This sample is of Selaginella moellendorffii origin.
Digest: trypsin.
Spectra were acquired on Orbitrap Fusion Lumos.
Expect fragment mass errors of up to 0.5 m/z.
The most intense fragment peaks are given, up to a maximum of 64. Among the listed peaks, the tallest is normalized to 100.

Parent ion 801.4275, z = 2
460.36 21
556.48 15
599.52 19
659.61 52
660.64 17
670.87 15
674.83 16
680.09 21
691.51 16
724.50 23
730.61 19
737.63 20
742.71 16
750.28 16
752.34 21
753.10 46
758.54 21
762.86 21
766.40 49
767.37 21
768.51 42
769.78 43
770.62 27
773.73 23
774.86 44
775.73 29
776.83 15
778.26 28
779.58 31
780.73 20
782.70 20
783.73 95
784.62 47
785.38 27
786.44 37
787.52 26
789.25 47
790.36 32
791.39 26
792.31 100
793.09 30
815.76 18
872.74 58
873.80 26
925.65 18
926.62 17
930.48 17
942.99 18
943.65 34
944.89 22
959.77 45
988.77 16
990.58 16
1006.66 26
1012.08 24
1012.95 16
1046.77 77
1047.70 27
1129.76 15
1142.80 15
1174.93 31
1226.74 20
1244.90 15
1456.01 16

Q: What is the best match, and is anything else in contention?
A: ATAALQSSGGVAQALEK
Confidence: 99%

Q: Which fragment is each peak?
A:
* 792.31 = parent-H2O++
* 1046.77 = y11+
* 872.74 = y9+
* 659.61 = y6+
* 766.40 = y16++
* 959.77 = y10+
* 943.65 = b11+
* 1174.93 = y12+
* 1047.70 = y11+ isotope
* 873.80 = y9+ isotope
* 460.36 = y4+
* 758.54 = y7+
* 680.09 = y14++
* 730.61 = b8+
* 925.65 = b11-H2O+
* 815.76 = y8+
* 660.64 = y6+ isotope
* 1456.01 = b16+
* 556.48 = b6+
* 1142.80 = b13+